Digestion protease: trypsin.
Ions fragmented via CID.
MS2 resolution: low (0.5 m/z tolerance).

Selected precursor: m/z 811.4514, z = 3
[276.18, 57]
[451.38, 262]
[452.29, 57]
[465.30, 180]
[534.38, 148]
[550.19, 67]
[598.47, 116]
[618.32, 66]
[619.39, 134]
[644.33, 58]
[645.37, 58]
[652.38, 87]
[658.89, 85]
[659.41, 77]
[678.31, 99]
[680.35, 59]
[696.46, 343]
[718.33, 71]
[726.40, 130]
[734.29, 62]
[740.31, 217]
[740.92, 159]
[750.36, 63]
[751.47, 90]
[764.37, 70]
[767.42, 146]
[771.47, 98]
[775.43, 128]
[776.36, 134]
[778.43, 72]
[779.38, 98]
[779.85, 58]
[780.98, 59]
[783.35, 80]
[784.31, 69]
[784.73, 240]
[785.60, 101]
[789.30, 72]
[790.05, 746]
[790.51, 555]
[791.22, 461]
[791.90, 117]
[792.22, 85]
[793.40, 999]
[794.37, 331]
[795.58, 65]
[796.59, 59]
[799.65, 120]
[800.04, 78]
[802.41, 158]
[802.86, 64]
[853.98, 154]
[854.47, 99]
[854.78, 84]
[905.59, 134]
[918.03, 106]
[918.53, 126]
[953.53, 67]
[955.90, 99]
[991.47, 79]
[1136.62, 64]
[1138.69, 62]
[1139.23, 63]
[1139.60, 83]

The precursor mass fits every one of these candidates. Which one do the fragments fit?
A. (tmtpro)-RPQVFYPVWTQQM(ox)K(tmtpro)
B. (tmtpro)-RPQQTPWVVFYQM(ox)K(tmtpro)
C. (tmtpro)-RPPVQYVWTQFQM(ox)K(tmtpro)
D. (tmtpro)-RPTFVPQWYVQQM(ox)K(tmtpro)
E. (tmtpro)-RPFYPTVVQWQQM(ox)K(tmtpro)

Which one? D, (tmtpro)-RPTFVPQWYVQQM(ox)K(tmtpro). Matched b and y ion counts: 10 for A, 7 for B, 7 for C, 14 for D and 11 for E.

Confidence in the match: firm
Labelled peaks: 451.38 is y_1, 452.29 is y_1 13C, 598.47 is y_2, 658.89 is b_8(2+), 659.41 is b_3, 726.40 is y_3, 740.31 is b_9(2+), 764.37 is y_9(2+), 780.98 is b_10-H2O(2+), 790.05 is b_10(2+), 853.98 is b_11(2+), 854.47 is y_4, 905.59 is b_5, 918.03 is b_12(2+), 953.53 is y_5, 991.47 is b_13(2+)